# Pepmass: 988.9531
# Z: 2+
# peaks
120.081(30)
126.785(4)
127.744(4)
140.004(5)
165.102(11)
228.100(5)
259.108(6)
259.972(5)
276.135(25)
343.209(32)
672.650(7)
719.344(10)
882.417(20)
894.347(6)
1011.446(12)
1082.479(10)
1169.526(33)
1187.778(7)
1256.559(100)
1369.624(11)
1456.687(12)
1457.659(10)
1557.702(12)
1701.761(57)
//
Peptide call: FQGSTSISSAEYFGGDAPR - 99%
PTMs: none; Share of listed intensity explained: 86%; Cleavages seen: 11 of 18; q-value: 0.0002; Protein: ADP-ribosylation factor GTPase-activating protein 3 (LOC113500324, A0A7E5W8B3); Location: 425-443; Organism: Trichoplusia ni; Residues the ladder does not order: F1-Q2, G3-S4, F13-D16, A17-R19
Fragment annotation: 120.08 -> imm(F); 259.11 -> b2-NH3; 276.14 -> b2; 343.21 -> y3; 719.34 -> y7; 882.42 -> y8; 1011.45 -> y9; 1082.48 -> y10; 1169.53 -> y11; 1256.56 -> y12; 1369.62 -> y13; 1456.69 -> y14; 1557.70 -> y15; 1701.76 -> y17

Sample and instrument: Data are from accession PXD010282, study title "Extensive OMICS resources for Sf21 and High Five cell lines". The study's record names Spodoptera frugiperda and Trichoplusia ni. Sample details: strain: High Five; material: cells; extract: tryptic peptides, high pH reversed-phase prefractionated; method: MaxQuant Andromeda peak list, HCD FTMS. Proteins were subjected to digestion with trypsin. Fragment peaks have been charge-reduced to 1+ wherever their charge could be determined.